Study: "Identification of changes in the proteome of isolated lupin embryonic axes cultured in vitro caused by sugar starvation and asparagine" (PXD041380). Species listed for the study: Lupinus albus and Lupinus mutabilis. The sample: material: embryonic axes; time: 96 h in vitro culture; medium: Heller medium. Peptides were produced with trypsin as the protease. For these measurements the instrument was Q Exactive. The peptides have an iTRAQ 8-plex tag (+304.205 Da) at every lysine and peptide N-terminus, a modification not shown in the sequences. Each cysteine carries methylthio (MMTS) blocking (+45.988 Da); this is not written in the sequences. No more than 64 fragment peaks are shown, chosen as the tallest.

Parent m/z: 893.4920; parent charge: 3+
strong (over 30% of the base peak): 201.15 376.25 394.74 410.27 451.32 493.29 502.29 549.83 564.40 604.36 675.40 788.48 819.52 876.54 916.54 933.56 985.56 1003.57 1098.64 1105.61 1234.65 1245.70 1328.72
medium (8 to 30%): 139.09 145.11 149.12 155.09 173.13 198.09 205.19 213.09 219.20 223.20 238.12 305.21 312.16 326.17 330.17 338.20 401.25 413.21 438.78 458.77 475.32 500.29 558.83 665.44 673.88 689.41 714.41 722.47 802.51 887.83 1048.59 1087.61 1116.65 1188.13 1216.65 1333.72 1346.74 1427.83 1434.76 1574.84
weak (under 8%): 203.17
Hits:
1. AVEAIQSIETVEGNGGPGTIK (confidence 90%)
Modified residues: only the fixed ones
Elemental formula: C102[13C]14H196N30[15N]2O39
Monoisotopic mass: 2677.4748 Da
Precursor error: -7.7 ppm
Share of listed intensity explained: 57%
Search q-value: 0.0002
Measured neutral mass: 2677.454 Da
Fragment assignments: whole tag at 305.21, b1 at 376.25, y5++ at 410.27, y6++ at 438.78, y1 at 451.32, y7-NH3++ at 458.77, b2 at 475.32, y2 at 564.40, b3 at 604.36, b4 at 675.40, y4 at 722.47, b5 at 788.48, y5 at 819.52, y6 at 876.54, b6 at 916.54, y7 at 933.56, b7-H2O at 985.56, b7 at 1003.57, b8-H2O at 1098.64, b8 at 1116.65, y10-NH3 at 1216.65, b9 at 1245.70, b10-H2O at 1328.72, b10 at 1346.74